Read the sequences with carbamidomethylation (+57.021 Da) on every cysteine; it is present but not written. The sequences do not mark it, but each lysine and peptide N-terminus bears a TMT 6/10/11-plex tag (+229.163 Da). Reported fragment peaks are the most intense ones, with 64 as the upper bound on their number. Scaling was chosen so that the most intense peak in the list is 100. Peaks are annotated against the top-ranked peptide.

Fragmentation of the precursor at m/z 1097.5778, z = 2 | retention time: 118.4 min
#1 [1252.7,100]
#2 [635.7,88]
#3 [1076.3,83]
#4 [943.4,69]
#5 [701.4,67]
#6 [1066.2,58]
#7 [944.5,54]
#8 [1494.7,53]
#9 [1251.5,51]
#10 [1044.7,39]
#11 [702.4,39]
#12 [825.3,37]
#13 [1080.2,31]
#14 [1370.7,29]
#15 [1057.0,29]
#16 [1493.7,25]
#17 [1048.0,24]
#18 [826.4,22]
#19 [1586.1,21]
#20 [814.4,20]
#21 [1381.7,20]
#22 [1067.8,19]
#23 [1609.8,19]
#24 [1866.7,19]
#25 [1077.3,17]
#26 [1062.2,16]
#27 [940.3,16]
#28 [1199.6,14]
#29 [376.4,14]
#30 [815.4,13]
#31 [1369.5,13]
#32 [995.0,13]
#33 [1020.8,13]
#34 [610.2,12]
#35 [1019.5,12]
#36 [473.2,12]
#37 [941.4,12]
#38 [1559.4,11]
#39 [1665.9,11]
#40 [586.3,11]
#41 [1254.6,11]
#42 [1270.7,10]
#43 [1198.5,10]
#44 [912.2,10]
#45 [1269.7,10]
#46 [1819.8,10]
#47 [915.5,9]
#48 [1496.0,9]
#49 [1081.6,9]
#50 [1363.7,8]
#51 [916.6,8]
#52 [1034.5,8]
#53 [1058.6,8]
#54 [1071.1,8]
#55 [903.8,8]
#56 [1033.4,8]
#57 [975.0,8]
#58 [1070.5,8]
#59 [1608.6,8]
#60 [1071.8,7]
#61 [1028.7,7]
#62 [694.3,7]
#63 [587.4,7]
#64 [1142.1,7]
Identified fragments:
y1+ 376.4
y4+ 694.3
y5+ 825.3
y6+ 940.3
y9+ 1251.5
y11+ 1493.7
y12+ 1608.6
b3+ 473.2
b4+ 586.3
b5+ 701.4
b6+ 814.4
b7+ 943.4
b10+ 1254.6
a7+ 915.5
b5+ isotope 702.4
b6+ isotope 815.4
y5+ isotope 826.4
y6+ isotope 941.4
Best candidate: VSGIDLEPTIDMSCAK
ID confidence: 0.99
PTMs: only the fixed ones
Calculated mass: 2193.1427 Da
Source protein: Prolyl 3-hydroxylase OGFOD1 (Ogfod1, Q3U0K8)
Position in protein: 130-145
Stretches of unproven order: V1-G3, P8-I10, S13-A15

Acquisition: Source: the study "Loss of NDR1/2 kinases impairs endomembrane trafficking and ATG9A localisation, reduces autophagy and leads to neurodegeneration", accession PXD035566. Origin (species): Mus musculus. Sample conditions: strain: C57BL/6J background; material: hippocampus; time: postnatal day 20; extract: total proteome (phospho-enrichment flow-through), high-pH reversed-phase fraction; tmt mix: 5 control and 5 Ndr1/2 double knockout hippocampi; fraction: high-pH fraction 4. Digested with trypsin. Precursors were fragmented using CID; instrument: Orbitrap Eclipse. Fragments were measured at unit resolution, so match them within 0.5 m/z.